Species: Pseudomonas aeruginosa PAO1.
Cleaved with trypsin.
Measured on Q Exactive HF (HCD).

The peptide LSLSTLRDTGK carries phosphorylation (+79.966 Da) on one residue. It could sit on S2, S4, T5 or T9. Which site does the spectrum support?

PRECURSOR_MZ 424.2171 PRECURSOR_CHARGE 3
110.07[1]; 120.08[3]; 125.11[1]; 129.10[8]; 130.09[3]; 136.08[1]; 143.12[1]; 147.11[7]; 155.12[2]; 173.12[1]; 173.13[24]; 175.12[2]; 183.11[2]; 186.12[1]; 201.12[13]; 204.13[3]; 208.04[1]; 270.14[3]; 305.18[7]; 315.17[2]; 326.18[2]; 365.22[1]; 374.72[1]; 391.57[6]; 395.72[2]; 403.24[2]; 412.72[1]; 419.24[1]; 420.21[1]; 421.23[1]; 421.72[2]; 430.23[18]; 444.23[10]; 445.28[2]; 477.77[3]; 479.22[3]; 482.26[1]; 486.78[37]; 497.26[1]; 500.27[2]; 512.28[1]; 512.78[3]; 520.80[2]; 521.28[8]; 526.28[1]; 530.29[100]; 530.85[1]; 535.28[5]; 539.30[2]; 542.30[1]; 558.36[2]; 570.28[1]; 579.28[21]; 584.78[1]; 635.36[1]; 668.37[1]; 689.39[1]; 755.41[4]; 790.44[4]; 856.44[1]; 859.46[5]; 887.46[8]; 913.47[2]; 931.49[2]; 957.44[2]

Supporting ion data: y7(2+) at 395.72 and y7 at 790.44. Fit: S4, not T5. A modification at S4 accounts for b2 at 201.12, y8(2+) at 479.22 and y8 at 957.44, whereas one at S2 does not. Localization to S4 is in line with y3 at 305.18, y7(2+) at 395.72 and y7 at 790.44; localization to T9 is not. Assigned site S4: LSLS[+79.9663]TLRDTGK.

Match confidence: 99%
Peak labels:
  129.10 y1-H2O
  130.09 y1-NH3
  147.11 y1
  173.13 a2
  183.11 b2-H2O
  186.12 y2-H2O
  201.12 b2
  204.13 y2
  305.18 y3
  395.72 y7(2+)
  420.21 y4
  430.23 y8-H3PO4(2+)
  479.22 y8(2+)
  486.78 y9-H3PO4(2+)
  530.29 y10-H3PO4(2+)
  570.28 y10-H2O(2+)
  579.28 y10(2+)
  689.39 y6
  790.44 y7
  859.46 y8-H3PO4
  957.44 y8